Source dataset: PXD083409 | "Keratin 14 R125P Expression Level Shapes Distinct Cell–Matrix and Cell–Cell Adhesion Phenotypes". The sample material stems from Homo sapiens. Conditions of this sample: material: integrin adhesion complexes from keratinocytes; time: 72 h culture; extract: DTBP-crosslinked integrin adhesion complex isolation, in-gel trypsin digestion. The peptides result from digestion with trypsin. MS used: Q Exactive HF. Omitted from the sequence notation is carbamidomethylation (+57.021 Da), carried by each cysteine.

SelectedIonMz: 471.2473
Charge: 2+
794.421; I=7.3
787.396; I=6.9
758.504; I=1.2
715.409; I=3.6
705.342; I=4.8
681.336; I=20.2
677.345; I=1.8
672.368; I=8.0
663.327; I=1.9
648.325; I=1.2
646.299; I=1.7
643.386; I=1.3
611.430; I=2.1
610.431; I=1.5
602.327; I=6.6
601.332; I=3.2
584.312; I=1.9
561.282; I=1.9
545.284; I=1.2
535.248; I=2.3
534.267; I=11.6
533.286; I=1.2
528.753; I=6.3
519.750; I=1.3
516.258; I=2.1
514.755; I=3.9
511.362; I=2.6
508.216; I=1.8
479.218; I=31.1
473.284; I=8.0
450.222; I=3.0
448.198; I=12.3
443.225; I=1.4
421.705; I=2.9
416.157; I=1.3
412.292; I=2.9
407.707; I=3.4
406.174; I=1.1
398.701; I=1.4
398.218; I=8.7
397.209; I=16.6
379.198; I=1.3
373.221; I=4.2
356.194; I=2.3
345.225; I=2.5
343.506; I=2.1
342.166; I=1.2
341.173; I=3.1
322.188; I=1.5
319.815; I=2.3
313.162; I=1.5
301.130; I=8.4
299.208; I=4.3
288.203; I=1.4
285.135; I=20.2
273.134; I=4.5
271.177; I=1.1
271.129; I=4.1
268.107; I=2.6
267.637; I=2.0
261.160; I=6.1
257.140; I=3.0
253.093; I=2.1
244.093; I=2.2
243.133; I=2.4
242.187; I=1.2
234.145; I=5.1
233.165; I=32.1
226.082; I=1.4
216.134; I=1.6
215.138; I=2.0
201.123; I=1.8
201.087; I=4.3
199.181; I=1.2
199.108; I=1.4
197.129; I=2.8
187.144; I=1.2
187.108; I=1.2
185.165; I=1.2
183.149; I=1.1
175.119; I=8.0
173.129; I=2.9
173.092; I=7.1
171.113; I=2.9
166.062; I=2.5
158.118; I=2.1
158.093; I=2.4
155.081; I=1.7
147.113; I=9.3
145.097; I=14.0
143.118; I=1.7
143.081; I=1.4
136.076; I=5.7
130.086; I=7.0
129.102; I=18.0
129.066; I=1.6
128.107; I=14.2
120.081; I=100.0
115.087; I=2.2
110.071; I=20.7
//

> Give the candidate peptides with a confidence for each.
FLFHYSK 99%

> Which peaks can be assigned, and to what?
110.071 → H immonium
120.081 → F immonium
129.102 → y1-H2O
130.086 → y1-NH3
136.076 → Y immonium
147.113 → y1
216.134 → y2-H2O
233.165 → a2
234.145 → y2
257.140 → internal-FH-CO
261.160 → b2
267.637 → y4++
273.134 → internal-HY-CO
285.135 → internal-FH
301.130 → internal-HY
341.173 → y5++
379.198 → y3-H2O
397.209 → y3
398.218 → internal-LFH
448.198 → internal-FHY
516.258 → y4-H2O
534.267 → y4
545.284 → b4
561.282 → internal-LFHY
663.327 → y5-H2O
681.336 → y5
794.421 → y6